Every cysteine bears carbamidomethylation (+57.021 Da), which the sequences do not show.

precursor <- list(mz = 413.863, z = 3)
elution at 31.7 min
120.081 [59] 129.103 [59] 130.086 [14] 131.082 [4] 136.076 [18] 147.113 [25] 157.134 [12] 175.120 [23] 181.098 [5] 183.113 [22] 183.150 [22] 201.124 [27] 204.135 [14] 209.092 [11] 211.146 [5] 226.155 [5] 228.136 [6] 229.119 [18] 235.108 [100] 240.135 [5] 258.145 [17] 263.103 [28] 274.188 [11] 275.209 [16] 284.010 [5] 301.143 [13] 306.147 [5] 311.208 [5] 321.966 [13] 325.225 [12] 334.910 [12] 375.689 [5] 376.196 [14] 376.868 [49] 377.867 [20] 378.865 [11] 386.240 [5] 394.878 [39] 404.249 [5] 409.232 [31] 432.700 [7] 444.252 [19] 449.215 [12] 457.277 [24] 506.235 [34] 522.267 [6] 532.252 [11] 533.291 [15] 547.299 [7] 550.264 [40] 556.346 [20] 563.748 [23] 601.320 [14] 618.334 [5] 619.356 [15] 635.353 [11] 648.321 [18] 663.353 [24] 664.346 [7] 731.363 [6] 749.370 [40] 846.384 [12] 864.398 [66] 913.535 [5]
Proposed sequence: LDFN[+0.9840]TDEEKK
Posterior probability: 0.99
Calculated monoisotopic mass: 1238.5667 Da
Intensity explained: 38%
Bond coverage: 9 of 9
Organism: Homo sapiens
Precursor neutral mass: 1238.567 Da
Stretches of unproven order: none
Peak annotations: 120.08 = imm F; 129.10 = y1-H2O+; 130.09 = y1-NH3+; 147.11 = y1+; 201.12 = a2+; 229.12 = b2+; 258.15 = y4-H2O++; 275.21 = y2+; 386.24 = y3-H2O+; 404.25 = y3+; 432.70 = y7++; 506.24 = y8++; 533.29 = y4+; 563.75 = y9++; 648.32 = y5+; 731.36 = y6-H2O+; 749.37 = y6+; 846.38 = y7-H2O+; 864.40 = y7+

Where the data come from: The analysed material came from Homo sapiens. Peptides were generated by digestion with trypsin. The spectra were recorded with HCD fragmentation.